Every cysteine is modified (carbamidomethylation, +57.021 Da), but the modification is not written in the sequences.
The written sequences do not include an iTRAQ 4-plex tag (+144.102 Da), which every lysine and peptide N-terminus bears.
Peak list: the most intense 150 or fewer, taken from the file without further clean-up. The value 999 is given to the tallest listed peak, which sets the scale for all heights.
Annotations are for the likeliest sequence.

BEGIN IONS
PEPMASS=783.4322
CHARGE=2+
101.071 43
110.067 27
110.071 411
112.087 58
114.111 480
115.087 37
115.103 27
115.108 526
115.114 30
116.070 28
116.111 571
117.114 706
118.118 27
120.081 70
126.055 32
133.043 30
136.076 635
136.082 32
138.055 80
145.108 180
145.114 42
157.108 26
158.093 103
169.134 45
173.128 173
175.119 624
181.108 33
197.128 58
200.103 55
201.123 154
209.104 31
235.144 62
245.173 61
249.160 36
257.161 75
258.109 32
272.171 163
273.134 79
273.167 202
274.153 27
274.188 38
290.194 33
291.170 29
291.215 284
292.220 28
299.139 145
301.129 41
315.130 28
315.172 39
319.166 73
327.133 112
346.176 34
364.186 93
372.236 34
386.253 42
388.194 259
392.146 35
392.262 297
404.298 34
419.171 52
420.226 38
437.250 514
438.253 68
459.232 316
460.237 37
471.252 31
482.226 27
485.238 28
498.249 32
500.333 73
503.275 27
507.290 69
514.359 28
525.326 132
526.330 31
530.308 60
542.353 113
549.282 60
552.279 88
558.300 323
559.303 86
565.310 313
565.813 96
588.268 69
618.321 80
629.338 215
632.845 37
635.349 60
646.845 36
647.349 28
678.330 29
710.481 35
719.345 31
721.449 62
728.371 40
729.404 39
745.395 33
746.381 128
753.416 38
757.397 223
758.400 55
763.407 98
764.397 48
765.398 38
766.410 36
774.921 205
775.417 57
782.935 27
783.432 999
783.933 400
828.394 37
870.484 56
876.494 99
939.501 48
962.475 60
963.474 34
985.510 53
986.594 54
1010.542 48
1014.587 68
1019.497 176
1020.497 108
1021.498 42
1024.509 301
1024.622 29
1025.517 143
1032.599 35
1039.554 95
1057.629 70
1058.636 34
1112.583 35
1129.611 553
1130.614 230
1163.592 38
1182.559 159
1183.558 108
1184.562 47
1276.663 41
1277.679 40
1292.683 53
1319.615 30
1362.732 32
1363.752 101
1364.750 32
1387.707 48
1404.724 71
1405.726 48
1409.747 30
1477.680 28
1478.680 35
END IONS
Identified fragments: y1 175.119 | y2 274.188 | y3 437.250 | y4 552.279 | y6 828.394 | y8 1024.509 | b1 273.167 | b2 386.253 | b3 542.353 | b7 1014.587 | b8 1129.611 | b8(2+) 565.310 | b9 1292.683 | b9(2+) 646.845 | y1-18 157.108 | y1-17 158.093 | y2-17 257.161 | y3-17 420.226 | y9-17 1163.592 | y10-17 1276.663 | b3-17 525.326 | b5-17 721.449 | b8-17 1112.583 | a1 245.173 | a3 514.359 | a7 986.594 | p-17(2+) 774.921 | p(2+) 783.432 | int(PV-28) 169.134 | int(PV) 197.128 | int(FED) 392.146 | int(PVFED) 588.268 | immonium Q 101.071 | immonium R-17 112.087 | immonium F 120.081 | immonium Y 136.076 | tag ion 145.108 | reporter 114.111 | reporter 115.103 | reporter 115.108 | reporter 115.114 | reporter 116.111 | reporter 117.114 | reporter 13C 118.118 | y3 13C 438.253 | b3-17 13C 526.330 | b8(2+) 13C 565.813 | b9(2+) 13C 647.349 | p-17(2+) 13C 775.417 | p(2+) 13C 783.933 | y8 13C 1025.517 | b8 13C 1130.614
Peptide call: QLRPVFEDYVR (very high)
Theoretical neutral mass: 1564.8484 Da | Mass error: +0.9 ppm | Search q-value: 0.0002 | Species: Mus musculus | Measured neutral mass: 1564.850 Da

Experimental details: Species of origin: Mus musculus. Sample conditions: material: sperm; itraq mix: Cmtm4 knockout and wild type. The peptides result from digestion with trypsin. For these measurements the instrument was Q Exactive.